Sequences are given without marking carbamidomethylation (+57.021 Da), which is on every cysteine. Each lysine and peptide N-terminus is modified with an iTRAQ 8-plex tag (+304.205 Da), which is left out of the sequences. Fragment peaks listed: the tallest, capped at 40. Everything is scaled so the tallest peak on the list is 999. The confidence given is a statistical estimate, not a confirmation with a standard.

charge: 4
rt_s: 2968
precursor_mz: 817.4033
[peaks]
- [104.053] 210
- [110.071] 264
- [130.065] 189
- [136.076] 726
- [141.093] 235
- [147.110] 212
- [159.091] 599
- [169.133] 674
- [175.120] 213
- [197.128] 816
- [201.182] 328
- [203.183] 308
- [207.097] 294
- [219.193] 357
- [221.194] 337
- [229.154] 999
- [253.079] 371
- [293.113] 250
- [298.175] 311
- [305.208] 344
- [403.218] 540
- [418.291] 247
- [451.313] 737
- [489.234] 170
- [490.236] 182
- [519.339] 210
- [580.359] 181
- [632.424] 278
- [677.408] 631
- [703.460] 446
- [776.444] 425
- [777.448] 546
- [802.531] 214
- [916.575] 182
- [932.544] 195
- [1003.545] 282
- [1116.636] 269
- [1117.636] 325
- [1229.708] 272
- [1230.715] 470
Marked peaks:
451.313  y_1
136.076  imm. Y
677.408  y_3
159.091  imm. W
703.460  b_4
305.208  cleaved tag
632.424  b_3
802.531  b_5
104.053  imm. M
519.339  b_2
916.575  b_7
580.359  y_2
Top hit: TILAVGGWNEGSEDYSNMVM[+15.9949]DPEK (0.60); TILAVGGWNEGSEDYSNM[+15.9949]VMDPEK (0.30)
The doubt is over which residue is modified.
Protein match: Chitinase 4 (C7M84_014264, A0A3R7Q3K5)
Protein positions: 101-124
Neutral mass: 3265.584 Da

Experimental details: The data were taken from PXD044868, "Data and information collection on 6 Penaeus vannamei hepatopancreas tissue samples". Taxonomy: Penaeus vannamei. Conditions of this sample: material: hepatopancreas; treatment: white spot syndrome virus infection; time: 12 h post infection. Protein digestion was performed with trypsin. Which instrument? Q Exactive HF.